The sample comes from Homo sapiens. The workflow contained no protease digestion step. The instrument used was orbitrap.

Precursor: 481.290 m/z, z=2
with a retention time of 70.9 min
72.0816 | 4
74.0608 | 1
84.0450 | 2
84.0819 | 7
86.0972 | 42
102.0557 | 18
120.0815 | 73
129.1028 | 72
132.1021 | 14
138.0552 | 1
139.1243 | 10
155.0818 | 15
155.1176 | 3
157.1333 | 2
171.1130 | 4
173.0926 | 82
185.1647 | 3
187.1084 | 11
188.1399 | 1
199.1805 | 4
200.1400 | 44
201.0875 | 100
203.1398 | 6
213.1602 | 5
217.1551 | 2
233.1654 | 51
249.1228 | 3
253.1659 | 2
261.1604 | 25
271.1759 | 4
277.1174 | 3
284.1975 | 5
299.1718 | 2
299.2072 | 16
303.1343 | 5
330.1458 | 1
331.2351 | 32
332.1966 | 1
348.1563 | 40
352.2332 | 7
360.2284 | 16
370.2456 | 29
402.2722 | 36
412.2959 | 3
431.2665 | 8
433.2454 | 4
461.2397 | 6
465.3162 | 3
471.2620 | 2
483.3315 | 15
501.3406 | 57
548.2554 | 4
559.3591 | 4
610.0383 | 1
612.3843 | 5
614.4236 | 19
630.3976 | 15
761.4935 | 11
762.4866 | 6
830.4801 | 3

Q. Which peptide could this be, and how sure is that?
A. AEFIVAKAI, probability 99%

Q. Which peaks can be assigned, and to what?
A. 72.0816 [Imm-V] | 84.0450 [Imm-E-H2O] | 84.0819 [Imm-K-NH3] | 86.0972 [Imm-L/I] | 102.0557 [Imm-E] | 120.0815 [Imm-F] | 132.1021 [y1] | 171.1130 [internal VA] | 173.0926 [a2] | 185.1647 [internal IV-CO] | 200.1400 [internal AK] | 201.0875 [b2] | 203.1398 [y2] | 213.1602 [internal IV] | 233.1654 [internal FI-CO] | 249.1228 [internal EF-CO] | 261.1604 [internal FI] | 271.1759 [internal AKA] | 277.1174 [internal EF] | 284.1975 [internal IVA] | 299.2072 [internal VAK] | 330.1458 [b3-H2O] | 331.2351 [y3] | 348.1563 [b3] | 360.2284 [internal FIV] | 370.2456 [internal VAKA] | 402.2722 [y4] | 412.2959 [internal IVAK] | 431.2665 [internal FIVA] | 433.2454 [a4] | 461.2397 [b4] | 501.3406 [y5] | 614.4236 [y6] | 761.4935 [y7] | 830.4801 [b8]

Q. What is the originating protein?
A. 26S proteasome non-ATPase regulatory subunit 3 (PSMD3, O43242), residues 434 to 442.

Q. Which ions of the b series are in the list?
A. b2, b3, b4 and b8.

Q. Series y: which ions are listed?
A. y1, y2, y3, y4, y5, y6 and y7.

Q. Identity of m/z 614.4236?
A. m/z: 614.4236 | Ion: y6 | Description: the last 6 residues (IVAKAI), charge 1+